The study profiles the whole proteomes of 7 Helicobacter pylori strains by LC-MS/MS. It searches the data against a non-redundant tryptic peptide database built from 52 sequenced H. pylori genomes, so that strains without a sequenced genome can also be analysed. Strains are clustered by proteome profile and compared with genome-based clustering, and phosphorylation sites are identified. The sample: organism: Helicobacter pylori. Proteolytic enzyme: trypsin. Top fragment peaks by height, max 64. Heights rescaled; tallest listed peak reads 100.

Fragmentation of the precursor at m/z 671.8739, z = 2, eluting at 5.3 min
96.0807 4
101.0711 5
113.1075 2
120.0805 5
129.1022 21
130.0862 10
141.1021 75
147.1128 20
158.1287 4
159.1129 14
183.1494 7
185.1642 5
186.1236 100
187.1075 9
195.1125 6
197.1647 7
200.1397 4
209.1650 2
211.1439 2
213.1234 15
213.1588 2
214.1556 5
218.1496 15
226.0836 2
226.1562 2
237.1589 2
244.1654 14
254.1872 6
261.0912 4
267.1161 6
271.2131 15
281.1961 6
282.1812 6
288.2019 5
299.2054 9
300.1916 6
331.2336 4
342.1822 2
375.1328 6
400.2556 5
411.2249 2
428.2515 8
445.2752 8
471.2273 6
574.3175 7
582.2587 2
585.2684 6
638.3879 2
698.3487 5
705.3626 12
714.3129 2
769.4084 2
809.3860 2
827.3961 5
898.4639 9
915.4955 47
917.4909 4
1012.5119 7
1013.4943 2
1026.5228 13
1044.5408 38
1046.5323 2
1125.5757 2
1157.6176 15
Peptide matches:
- (+57.02)-KIEPIMENLAK, probability 70%
- K(+57.02)IEPIMENLAK, probability 20%
The peaks do not settle the modification site.
Fragment matches for the first candidate:
- y1, 147.11
- y2, 218.15
- y3, 331.23
- y4, 445.28
- y5, 574.32
- y6, 705.36
- y8, 915.50
- y9, 1044.54
- y10, 1157.62
- b1, 186.12
- b2, 299.21
- b3, 428.25
- b5, 638.39
- b7, 898.46
- b8, 1012.51
- y1-H2O, 129.10
- y1-NH3, 130.09
- y2-H2O, 200.14
- y9-H2O, 1026.52
- b2-H2O, 281.20
- b2-NH3, 282.18
- b3-NH3, 411.22
- a1, 158.13
- a2, 271.21
- a3, 400.26
- internal PI-CO, 183.15
- internal PI, 211.14
- internal ME, 261.09
- internal PIM, 342.18
- internal MEN, 375.13
- internal EPIM, 471.23
- internal PIMEN, 585.27
- internal PIMENL, 698.35